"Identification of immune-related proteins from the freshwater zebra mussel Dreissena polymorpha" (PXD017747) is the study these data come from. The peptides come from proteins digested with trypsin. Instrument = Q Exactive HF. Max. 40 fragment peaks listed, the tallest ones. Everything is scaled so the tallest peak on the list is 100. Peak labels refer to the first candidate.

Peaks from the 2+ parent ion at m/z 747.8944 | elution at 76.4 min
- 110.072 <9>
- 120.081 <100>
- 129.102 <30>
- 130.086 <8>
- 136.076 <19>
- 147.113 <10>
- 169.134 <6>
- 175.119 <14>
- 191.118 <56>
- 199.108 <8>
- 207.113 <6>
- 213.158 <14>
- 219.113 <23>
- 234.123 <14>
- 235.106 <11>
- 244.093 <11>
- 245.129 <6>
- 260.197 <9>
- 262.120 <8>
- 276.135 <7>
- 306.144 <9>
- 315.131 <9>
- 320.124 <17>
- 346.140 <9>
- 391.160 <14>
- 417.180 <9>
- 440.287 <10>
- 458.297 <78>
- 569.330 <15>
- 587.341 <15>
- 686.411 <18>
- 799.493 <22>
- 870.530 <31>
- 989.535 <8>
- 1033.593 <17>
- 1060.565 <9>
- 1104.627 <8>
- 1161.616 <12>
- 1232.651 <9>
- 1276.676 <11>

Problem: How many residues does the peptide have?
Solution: 14 amino acid residues.

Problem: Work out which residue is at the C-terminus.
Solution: K = lysine.

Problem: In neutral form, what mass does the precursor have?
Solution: The expression (m/z − 1.00728) × 2 evaluates to 1493.774 Da.

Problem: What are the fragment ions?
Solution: imm(F) 120.08, y4 458.30, a2 191.12, y8 870.53, y1-H2O 129.10, b2 219.11, y7 799.49, imm(Y) 136.08, y6 686.41, y9 1033.59, internal FGD 320.12, y5 587.34, y5-H2O 569.33, internal LV 213.16, b4 391.16, internal GDA 244.09, internal AY 235.11, y12 1276.68, y4-H2O 440.29, y1 147.11, internal AYA 306.14, y2 260.20, y1-NH3 130.09, y10 1104.63, internal PT 199.11, b3 276.14, internal AY-CO 207.11

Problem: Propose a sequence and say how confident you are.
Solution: AFGDAYALVEPTLK (99%)

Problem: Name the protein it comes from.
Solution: VPS13-like middle region domain-containing protein (DPMN_028970, A0A9D4LY91), residues 305 to 318.